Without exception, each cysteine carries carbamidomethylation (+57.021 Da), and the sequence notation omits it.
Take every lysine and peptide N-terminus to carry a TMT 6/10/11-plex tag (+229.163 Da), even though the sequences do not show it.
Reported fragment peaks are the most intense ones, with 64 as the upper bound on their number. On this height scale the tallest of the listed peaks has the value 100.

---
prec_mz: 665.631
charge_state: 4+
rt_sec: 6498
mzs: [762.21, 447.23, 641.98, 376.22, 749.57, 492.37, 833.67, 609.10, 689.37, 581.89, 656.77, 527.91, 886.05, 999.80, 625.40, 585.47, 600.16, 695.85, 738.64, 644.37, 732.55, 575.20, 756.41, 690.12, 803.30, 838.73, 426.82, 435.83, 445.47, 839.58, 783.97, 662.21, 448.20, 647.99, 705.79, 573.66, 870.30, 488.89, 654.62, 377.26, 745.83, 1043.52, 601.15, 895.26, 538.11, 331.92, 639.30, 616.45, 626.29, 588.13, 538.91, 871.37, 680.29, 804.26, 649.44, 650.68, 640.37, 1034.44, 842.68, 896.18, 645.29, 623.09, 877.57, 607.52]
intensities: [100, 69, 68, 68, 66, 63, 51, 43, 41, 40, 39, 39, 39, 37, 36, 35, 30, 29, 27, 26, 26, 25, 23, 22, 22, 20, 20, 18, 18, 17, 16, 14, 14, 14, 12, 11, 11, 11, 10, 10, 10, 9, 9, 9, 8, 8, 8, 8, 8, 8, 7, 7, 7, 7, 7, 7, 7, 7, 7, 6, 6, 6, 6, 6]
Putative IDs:
1. QQLASLIADLQSSVSNLSQAK (99%)
PTMs: only the fixed ones
Chemical formula: C109[13C]8H201N29[15N]2O38
Intensity explained: 50%
Source protein: Nuclear mitotic apparatus protein 1 (Numa1, E9Q7G0)
Protein positions: 460-480
Neutral mass: 2658.495 Da
Residues the ladder does not order: Q1-L6, I7-A8, S13-V14, N16-L17
What each peak is:
y4++: 331.92
y1: 376.22
y1 isotope: 377.26
y6++: 445.47
y2: 447.23
y2 isotope: 448.20
y7++: 488.89
y3: 575.20
y9++: 581.89
y10-H2O++: 616.45
y10++: 625.40
b10++: 641.98
y4-H2O: 644.37
y4: 662.21
y11-H2O++: 680.29
y11++: 689.37
b11++: 705.79
y12++: 745.83
b12++: 749.57
b13-H2O++: 783.97
y13++: 803.30
b14-H2O++: 833.67
b6: 870.30
b15++: 886.05
b17++: 999.80
b18++: 1043.52

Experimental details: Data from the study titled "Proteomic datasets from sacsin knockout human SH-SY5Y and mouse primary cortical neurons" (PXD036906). This sample is of Mus musculus origin. Digestion was done with trypsin. The peptide ions were fragmented by CID. Fragment m/z values are accurate only to about 0.5.